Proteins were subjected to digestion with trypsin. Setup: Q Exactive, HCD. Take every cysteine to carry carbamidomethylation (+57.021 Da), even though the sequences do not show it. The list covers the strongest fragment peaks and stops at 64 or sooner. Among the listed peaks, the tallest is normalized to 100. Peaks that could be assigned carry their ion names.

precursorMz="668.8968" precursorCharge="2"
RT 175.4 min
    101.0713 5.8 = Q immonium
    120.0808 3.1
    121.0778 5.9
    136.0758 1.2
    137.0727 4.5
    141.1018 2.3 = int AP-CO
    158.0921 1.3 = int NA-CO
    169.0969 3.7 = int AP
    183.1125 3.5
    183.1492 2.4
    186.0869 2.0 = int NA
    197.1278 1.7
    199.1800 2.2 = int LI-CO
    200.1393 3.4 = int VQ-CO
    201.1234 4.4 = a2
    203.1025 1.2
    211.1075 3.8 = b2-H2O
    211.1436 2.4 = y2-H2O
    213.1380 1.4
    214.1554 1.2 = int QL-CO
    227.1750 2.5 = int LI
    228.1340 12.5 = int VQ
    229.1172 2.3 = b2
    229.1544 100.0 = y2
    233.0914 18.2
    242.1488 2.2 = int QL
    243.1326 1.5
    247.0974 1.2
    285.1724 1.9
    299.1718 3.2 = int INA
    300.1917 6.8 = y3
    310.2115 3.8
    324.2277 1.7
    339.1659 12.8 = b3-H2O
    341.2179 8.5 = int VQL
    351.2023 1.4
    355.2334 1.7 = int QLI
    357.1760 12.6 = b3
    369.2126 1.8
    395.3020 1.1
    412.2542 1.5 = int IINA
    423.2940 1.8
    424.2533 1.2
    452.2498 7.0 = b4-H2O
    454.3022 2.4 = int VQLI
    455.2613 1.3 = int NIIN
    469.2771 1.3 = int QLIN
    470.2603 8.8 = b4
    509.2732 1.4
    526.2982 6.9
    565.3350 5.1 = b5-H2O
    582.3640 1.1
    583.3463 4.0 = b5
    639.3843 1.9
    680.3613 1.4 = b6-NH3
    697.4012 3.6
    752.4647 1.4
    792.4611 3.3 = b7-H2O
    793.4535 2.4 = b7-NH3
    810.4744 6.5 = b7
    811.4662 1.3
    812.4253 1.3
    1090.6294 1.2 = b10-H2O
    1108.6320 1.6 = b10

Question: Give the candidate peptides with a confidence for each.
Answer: EVQLINIINAPL
Certainty: 99%

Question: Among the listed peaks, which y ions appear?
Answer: y2 and y3.

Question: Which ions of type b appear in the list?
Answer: b2, b3, b4, b5, b7 and b10.